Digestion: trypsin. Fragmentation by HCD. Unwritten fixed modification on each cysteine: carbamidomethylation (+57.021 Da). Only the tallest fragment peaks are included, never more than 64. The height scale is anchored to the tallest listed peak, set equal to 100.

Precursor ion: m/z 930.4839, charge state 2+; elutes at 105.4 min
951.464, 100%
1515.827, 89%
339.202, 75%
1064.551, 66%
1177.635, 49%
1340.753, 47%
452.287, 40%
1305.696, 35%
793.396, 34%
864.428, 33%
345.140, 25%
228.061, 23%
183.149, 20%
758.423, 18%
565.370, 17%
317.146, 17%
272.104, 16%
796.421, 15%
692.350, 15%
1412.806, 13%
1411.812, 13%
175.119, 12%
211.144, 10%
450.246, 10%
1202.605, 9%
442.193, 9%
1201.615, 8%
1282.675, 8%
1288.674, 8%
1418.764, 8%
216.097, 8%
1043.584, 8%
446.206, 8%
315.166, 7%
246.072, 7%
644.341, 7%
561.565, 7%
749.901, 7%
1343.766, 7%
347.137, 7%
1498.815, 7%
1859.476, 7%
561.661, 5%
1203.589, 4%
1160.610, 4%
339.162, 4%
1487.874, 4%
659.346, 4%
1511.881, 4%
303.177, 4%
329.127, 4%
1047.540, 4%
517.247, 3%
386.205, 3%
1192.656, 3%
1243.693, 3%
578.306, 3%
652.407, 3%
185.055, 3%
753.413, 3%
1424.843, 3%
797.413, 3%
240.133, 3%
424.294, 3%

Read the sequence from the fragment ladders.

The precursor, m/z 930.4839 with charge state 2+, has neutral mass 1858.953 Da.

y ladder, starting at 19.018 for water plus a proton, read from the C-terminus:
y1 175.119: +156.101 = R
y2 303.177: +128.058 = Q
y3 450.246: +147.069 = F
y4 578.306: +128.060 = Q
y5 692.350: +114.044 = N
y6 793.396: +101.046 = T
y7 864.428: +71.032 = A
y8 951.464: +87.036 = S
y9 1064.551: +113.087 = L/I
y10 1177.635: +113.084 = L/I
y11 1305.696: +128.061 = Q
y12 1418.764: +113.068 = L/I
y13 1515.827: +97.063 = P
From the final y ion to the whole peptide (MH+): 344.13 = a gap (residues unknown)

The b series goes from the N-terminus, and its starting value is a proton (1.007):
b2 246.072: +245.065 = perhaps M + N (order unknown)
b3 345.140: +99.068 = V
b4 442.193: +97.053 = P
b? 796.421: +354.228 = a gap (residues unknown)
b? 1282.675: +486.254 = a gap (residues unknown)

Combined: [245.065 Da]VPLQLLSATNQFQR. These steps give only the mass of each gap. Each L may be isoleucine.

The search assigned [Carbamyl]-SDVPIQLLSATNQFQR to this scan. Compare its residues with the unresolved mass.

245.065: [Carbamyl]-SD, 245.065 by calculation
The peptide's calculated mass is 1858.954 Da.

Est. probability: 99%
Fragment matches: y1 at 175.119, int(PI-CO) at 183.149, int(PI) at 211.144, int(TN) at 216.097, b2-H2O at 228.061, b2 at 246.072, y2 at 303.177, a3 at 317.146, int(PIQ) at 339.202, b3 at 345.140, b4 at 442.193, y3 at 450.246, int(PIQL) at 452.287, int(PIQLL) at 565.370, y4 at 578.306, y11-H2O++ at 644.341, int(PIQLLS) at 652.407, y5 at 692.350, y13-NH3++ at 749.901, y13++ at 758.423, y6 at 793.396, b7 at 796.421, y7 at 864.428, y8 at 951.464, y9 at 1064.551, y10-NH3 at 1160.610, y10 at 1177.635, b12 at 1282.675, y11-NH3 at 1288.674, y11 at 1305.696, y12 at 1418.764, y13-NH3 at 1498.815, y13 at 1515.827